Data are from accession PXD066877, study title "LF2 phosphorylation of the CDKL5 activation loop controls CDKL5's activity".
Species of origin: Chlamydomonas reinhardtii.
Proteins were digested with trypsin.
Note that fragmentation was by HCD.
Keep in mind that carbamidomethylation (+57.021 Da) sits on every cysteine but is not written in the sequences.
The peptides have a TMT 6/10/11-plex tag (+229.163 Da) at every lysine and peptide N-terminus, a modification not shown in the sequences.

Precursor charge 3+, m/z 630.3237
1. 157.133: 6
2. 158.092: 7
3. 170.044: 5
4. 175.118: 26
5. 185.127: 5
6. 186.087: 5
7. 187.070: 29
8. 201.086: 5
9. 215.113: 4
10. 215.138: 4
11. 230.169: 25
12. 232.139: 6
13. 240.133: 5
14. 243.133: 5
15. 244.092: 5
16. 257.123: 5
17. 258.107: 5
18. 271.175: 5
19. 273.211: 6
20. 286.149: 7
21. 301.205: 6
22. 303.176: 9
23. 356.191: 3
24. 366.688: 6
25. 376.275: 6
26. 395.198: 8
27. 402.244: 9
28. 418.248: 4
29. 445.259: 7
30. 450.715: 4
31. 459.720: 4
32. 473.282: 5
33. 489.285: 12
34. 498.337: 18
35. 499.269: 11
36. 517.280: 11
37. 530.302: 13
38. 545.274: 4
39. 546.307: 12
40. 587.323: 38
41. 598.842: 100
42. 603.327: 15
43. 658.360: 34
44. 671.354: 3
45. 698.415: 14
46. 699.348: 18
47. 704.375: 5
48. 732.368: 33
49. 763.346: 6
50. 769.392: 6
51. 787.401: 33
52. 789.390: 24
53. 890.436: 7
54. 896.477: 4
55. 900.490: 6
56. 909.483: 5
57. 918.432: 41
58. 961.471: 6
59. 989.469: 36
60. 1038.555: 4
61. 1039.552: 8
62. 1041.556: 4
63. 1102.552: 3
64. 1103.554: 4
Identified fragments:
- b8, 918.432
- y7, 587.323
- b9, 989.469
- y8, 658.360
- y9, 787.401
- b6, 732.368
- int GE, 187.070
- y1, 175.118
- intact tag, 230.169
- b7, 789.390
- b5, 603.327
- y6, 530.302
- b3, 489.285
- b4, 546.307
- y3, 303.176
- y4, 402.244
- y1-17, 158.092
- y3-17, 286.149
- a8, 890.436
- y10, 900.490
- y2, 232.139
- int AI-28, 157.133
- y9-18, 769.392
- a9, 961.471
- int EA, 201.086
- int AGGA, 257.123
- int AGG, 186.087
- int GGE, 244.092
- int GEA, 258.107
- y5, 473.282
- int IE, 243.133
- int AI, 185.127
- a6, 704.375
- b2, 418.248
- b10 iso1, 1103.554
- y2-17, 215.113
- int IE-28, 215.138
- b10, 1102.552
Hits:
1. TSAGGEGEAIEAGGAVAGR, 99%
Chemical formula: C74[13C]4H130N23[15N]O30; Theoretical neutral mass: 1887.9489 Da; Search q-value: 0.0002; Protein match: VIT domain-containing protein (CHLRE_06g297800v5, A0A2K3DQQ3); Location: 1123-1141; Precursor neutral mass: 1887.949 Da